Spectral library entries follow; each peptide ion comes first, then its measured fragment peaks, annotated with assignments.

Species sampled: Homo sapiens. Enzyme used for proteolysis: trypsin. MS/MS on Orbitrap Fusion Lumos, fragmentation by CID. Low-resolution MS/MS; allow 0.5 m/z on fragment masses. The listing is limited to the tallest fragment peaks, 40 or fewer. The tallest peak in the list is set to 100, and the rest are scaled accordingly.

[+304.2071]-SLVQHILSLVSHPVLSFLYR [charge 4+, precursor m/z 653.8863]
    435.3 59.2 b5^2+
    451.4 57.3 y3
    492.1 50.5 b6^2+
    498.1 24.7 y8^2+
    531.1 27.7
    534.5 22.9
    541.1 21.7
    548.4 33.0 b7^2+
    582.7 27.0
    604.4 26.1 b3
    618.3 27.8
    619.3 40.7
    622.3 26.8
    628.0 38.2 y16^3+
    629.0 21.2
    632.3 23.7
    633.6 36.3
    636.4 81.4
    637.3 63.0
    638.1 38.4
    639.2 23.9
    639.9 21.4
    642.5 66.1
    643.4 22.0
    645.3 68.3
    697.9 21.2
    721.6 23.2 b17^3+
    732.6 83.1 b4
    733.5 23.5 b4 13C
    741.7 30.0 b11^2+
    759.7 26.4 y13^2+
    798.5 24.0 y6
    799.6 22.6
    801.6 23.5
    816.3 100.0 y14^2+
    817.2 28.6
    872.7 34.9 y15^2+
    873.5 22.3
    994.6 32.4 y8
    995.6 28.7
Confidence: very strong

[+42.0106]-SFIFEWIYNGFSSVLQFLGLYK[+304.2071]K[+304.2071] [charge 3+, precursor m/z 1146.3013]
    390.3 7.8 b3
    442.5 21.4 y2^2+
    451.3 9.9 y1
    524.0 26.0 y3^2+
    537.4 7.9 b4
    609.1 29.8 y5^2+
    666.3 21.2 b5
    667.3 8.6 b5 13C
    739.0 8.3 y7^2+
    739.7 10.3
    803.1 10.6 y8^2+
    852.5 19.9 b6
    853.4 14.0 b6 13C
    859.6 8.1 y9^2+
    860.2 17.8
    952.8 26.4 y11^2+
    953.6 9.3
    965.6 21.2 b7
    966.5 17.0
    996.4 37.4 y12^2+
    997.2 12.7
    1070.3 17.1
    1098.5 49.8 y14^2+
    1099.3 16.8
    1128.6 15.1 b8
    1129.6 9.9 b8 13C
    1228.5 28.0
    1229.3 8.2
    1237.1 100.0 y16^2+
    1237.9 47.3
    1285.0 8.8
    1293.6 34.8 y17^2+
    1294.3 20.9
    1299.6 8.0 b10
    1300.6 9.2
    1386.9 43.8
    1447.7 8.1
    1451.2 9.4 y19^2+
    1451.9 10.7
    1494.5 17.3
Confidence: very strong